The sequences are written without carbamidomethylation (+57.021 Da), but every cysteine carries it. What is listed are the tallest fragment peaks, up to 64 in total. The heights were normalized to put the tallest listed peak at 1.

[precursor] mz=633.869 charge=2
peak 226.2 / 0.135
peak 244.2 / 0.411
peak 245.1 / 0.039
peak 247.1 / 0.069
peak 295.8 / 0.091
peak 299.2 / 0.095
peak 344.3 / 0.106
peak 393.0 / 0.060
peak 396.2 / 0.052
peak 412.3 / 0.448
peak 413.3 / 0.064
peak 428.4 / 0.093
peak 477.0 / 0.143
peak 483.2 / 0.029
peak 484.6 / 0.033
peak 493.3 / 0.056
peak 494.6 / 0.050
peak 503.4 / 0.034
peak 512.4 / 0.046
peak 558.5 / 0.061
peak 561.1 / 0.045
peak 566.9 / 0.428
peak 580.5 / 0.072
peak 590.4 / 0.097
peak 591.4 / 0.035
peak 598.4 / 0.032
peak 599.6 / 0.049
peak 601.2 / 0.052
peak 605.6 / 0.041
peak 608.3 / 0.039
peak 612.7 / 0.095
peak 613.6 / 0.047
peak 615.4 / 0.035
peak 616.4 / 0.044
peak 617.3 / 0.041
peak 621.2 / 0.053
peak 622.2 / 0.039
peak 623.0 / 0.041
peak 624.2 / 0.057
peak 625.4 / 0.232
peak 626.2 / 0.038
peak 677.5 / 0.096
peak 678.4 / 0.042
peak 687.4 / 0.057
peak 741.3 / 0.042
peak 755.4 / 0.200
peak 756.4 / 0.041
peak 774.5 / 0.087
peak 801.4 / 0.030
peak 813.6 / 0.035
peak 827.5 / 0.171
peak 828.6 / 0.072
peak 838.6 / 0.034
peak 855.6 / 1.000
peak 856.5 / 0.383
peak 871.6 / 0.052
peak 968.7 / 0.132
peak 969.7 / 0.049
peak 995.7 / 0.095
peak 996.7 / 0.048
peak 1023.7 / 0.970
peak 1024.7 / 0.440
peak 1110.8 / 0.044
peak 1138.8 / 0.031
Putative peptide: RAAPPPPPAPAPK
How sure: 90%
Bonds covered: 10 of 12 | Protein match: Uncharacterized protein (CHLRE_02g081250v5, A0A2K3E0L8) | Protein's organism: Chlamydomonas reinhardtii | Residues the ladder does not order: P12-K13
Peaks accounted for: y(2) (244.2) | y(4) (412.3) | y(5) (483.2) | y(6) (580.5) | y(7) (677.5) | y(8) (774.5) | y(9) (871.6) | y(10) (968.7) | y(12) (1110.8) | b(3) (299.2) | b(4) (396.2) | b(5) (493.3) | b(6) (590.4) | b(6) 2+ (295.8) | b(7) (687.4) | b(7) 2+ (344.3) | b(9) (855.6) | b(9) 2+ (428.4) | b(10) 2+ (477.0) | b(11) (1023.7) | y(2)-H2O (226.2) | b(9)-NH3 (838.6) | a(9) (827.5) | a(11) (995.7) | y(4) M+1 (413.3) | b(6) M+1 (591.4) | y(7) M+1 (678.4) | b(9) M+1 (856.5) | y(10) M+1 (969.7) | b(11) M+1 (1024.7)

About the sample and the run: In terms of species, the sample is from Chlamydomonas reinhardtii. Conditions of this sample: run type: fraction series; strain: UTEX 2337 (cell wall-less); material: whole cells; extract: nuclear extract (CelLytic PN kit); method: size exclusion fractionation (BioSep-SEC-s4000), Orbitrap Fusion; fraction: 34. Digestion of the proteins employed trypsin. MS2 resolution: low (0.5 m/z tolerance).